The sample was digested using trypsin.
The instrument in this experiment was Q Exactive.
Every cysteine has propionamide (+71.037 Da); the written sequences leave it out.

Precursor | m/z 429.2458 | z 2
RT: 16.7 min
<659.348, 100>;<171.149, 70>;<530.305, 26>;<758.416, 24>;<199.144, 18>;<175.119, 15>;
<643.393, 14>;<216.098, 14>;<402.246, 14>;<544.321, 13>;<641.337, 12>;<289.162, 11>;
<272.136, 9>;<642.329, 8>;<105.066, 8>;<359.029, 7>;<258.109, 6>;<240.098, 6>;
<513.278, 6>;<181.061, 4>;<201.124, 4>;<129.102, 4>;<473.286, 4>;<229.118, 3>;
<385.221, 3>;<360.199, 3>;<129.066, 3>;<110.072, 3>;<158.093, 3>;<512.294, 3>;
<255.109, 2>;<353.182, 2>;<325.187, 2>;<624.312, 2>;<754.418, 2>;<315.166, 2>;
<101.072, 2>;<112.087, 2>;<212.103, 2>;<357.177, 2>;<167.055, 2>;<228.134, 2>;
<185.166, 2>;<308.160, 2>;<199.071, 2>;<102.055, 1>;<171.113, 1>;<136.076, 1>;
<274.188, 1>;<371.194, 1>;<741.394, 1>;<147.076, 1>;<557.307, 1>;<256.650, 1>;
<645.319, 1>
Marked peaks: 175.12 = y1; 289.16 = y2; 402.25 = y3; 530.31 = y4; 659.35 = y5; 758.42 = y6; 199.14 = b2; 158.09 = y1-NH3; 272.14 = y2-NH3; 385.22 = y3-NH3; 512.29 = y4-H2O; 513.28 = y4-NH3; 641.34 = y5-H2O; 741.39 = y6-NH3; 371.19 = y6-NH3^2+; 171.15 = a2; 201.12 = internal VE-CO; 228.13 = internal IN; 229.12 = internal VE; 240.10 = internal EQ-H2O; 258.11 = internal EQ; 357.18 = internal VEQ; 101.07 = imm. Q; 102.06 = imm. E; 112.09 = imm. R-NH3
Best candidate: VVEQINR
Reliability: 0.99
PTMs: none
Formula: C36H64N12O12
Error: +0.4 ppm
Share of listed intensity explained: 75%
Backbone bonds with an ion: 6 of 6
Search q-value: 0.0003
Precursor neutral mass: 856.477 Da
Residues the ladder does not order: none